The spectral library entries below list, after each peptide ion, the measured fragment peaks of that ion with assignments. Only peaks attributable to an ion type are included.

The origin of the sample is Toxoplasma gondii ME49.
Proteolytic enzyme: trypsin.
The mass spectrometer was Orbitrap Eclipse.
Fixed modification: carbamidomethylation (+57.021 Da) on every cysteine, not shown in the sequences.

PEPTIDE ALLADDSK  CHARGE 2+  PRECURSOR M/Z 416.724
- 84.080|407 imm K-NH3
- 86.096|1000 imm L/I
- 129.102|473 y1-H2O
- 130.086|269 y1-NH3
- 147.113|441 y1
- 157.133|554 a2
- 185.128|211 b2
- 234.145|345 y2
- 349.173|146 y3
- 464.200|114 y4
- 535.237|204 y5
- 648.321|354 y6
Probability correct: 0.99

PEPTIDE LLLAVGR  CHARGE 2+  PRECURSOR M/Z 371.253
- 86.096|1000 imm L/I
- 175.119|205 y1
- 199.180|410 a2
- 227.175|133 b2
- 385.218|51 y4-NH3
- 402.246|268 y4
- 498.306|50 y5-NH3
- 515.330|621 y5
- 628.413|201 y6
Probability correct: 0.99

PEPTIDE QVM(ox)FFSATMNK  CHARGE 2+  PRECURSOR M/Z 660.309
- 129.102|422 y1-H2O
- 147.113|249 y1
- 200.139|340 a2
- 261.156|242 y2
- 358.143|670 b3-NH3
- 651.311|1000 y6
- 798.383|362 y7
- 945.451|455 y8
- 1092.486|421 y9
Probability correct: 0.99

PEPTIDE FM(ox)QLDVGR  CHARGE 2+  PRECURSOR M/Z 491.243
- 84.044|96 imm Q-NH3
- 86.096|1000 imm L/I
- 120.080|882 imm F
- 158.093|92 y1-NH3
- 175.119|288 y1
- 232.140|172 y2
- 295.112|117 b2
- 331.209|421 y3
- 417.713|98 y7 2+
- 446.236|199 y4
- 459.246|147 parent-CH4SO 2+
- 559.320|371 y5
- 669.374|162 y6-H2O
- 670.355|162 y6-NH3
- 687.377|635 y6
Probability correct: 0.99

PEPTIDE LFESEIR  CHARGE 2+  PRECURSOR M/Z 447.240
- 84.044|23 imm E-H2O
- 86.096|735 imm L/I
- 102.055|28 imm E
- 120.081|639 imm F
- 158.092|27 y1-NH3
- 175.119|183 y1
- 217.081|28 int(ES)
- 233.165|485 a2
- 249.123|45 int(FE-CO)
- 261.160|100 b2
- 271.176|59 y2-NH3
- 277.118|49 int(FE)
- 288.203|251 y2
- 328.114|25 int(ESE-H2O)
- 346.126|37 int(ESE)
- 417.246|26 y3
- 504.278|351 y4
- 615.308|153 y5-H2O
- 616.292|23 y5-NH3
- 633.320|1000 y5
- 762.378|21 y6-H2O
- 763.366|19 y6-NH3
- 780.388|620 y6
Probability correct: 0.99